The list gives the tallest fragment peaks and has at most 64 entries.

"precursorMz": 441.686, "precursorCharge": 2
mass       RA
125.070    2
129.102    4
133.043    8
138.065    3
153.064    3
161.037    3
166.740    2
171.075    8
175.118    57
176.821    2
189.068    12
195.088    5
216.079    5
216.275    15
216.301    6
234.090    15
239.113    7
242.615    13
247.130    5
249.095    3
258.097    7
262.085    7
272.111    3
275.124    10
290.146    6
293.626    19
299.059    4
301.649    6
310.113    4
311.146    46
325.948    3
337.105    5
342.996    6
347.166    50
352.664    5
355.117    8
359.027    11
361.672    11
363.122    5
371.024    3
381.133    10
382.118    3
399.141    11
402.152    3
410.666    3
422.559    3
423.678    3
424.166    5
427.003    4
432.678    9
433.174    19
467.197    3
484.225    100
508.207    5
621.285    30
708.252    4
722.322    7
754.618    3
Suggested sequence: C[+57.0215]THHGDR
Assignment confidence: secure
Mods: carbamidomethylation on C1
Formula: C33H51N15O12S
Theoretical neutral mass: 881.3562 Da
Explained intensity: 71%
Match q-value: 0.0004
Protein: Mucin-2 (Fcgbpl1, E9PVG8)
Protein's organism: Mus musculus
Measured neutral mass: 881.357 Da
Stretches of unproven order: none
Assignments:
ion	m/z
y1	175.118
y2	290.146
y3	347.166
y4	484.225
y4^2+	242.615
y5	621.285
y5^2+	311.146
y6	722.322
y6^2+	361.672
b2	262.085
b3	399.141
b6	708.252
y4-NH3	467.197
y6-H2O^2+	352.664
b3-H2O	381.133
a1	133.043
a2	234.090
p-H2O^2+	432.678
p-NH3^2+	433.174
internal-HG	195.088
internal-TH	239.113
internal-HH-CO	247.130
internal-HH	275.124
internal-HGD	310.113

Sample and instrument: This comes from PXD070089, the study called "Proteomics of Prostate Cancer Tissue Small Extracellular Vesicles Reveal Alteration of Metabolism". Sample organism: Mus musculus. Experimental condition: material: prostate tissue small extracellular vesicles; extract: ultracentrifugation with iodixanol density cushion. Cleavage enzyme: trypsin. Fragmentation was carried out by HCD, with Q Exactive HF as the instrument.